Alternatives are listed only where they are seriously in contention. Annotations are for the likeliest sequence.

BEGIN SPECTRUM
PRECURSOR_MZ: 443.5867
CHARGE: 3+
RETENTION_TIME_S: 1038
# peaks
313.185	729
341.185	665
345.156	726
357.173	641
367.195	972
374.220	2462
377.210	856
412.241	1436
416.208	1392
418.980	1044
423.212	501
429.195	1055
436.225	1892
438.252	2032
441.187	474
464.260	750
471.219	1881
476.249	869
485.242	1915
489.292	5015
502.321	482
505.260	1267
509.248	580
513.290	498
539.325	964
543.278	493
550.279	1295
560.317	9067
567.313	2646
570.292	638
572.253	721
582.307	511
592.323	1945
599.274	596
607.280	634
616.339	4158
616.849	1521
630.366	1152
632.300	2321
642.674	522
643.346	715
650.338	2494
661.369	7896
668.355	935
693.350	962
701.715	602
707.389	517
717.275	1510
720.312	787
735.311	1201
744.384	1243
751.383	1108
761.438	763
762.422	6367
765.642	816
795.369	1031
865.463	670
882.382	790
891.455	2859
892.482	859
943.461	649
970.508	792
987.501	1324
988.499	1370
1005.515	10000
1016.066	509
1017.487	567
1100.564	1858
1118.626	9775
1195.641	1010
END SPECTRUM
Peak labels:
* 357.173 = INE internal
* 489.292 = y3
* 550.279 = b5-NH3
* 560.317 = y4
* 567.313 = b5
* 616.339 = y10++
* 650.338 = b6-H2O
* 661.369 = y5
* 668.355 = b6
* 751.383 = b7-H2O
* 762.422 = y6
* 891.455 = y7
* 987.501 = y8-H2O
* 988.499 = y8-NH3
* 1005.515 = y8
* 1100.564 = y9-H2O
Peptide matches:
* PLINETTAWKR, firm
PTMs: none; Intensity explained: 49%; Backbone bonds with an ion: 7 of 10; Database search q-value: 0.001; Order taken from the database: W9-R11

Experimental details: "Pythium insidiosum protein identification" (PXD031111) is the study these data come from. Material from Pythium sp. PV So7 was analysed. The sample: strain: Pi-S; material: cell-free culture filtrate; medium: Sabouraud dextrose broth; time: 7 days; treatment: 37 °C (body temperature). The digesting enzyme was trypsin. The experiment used Bruker Daltonics micrOTOF series as its mass spectrometer.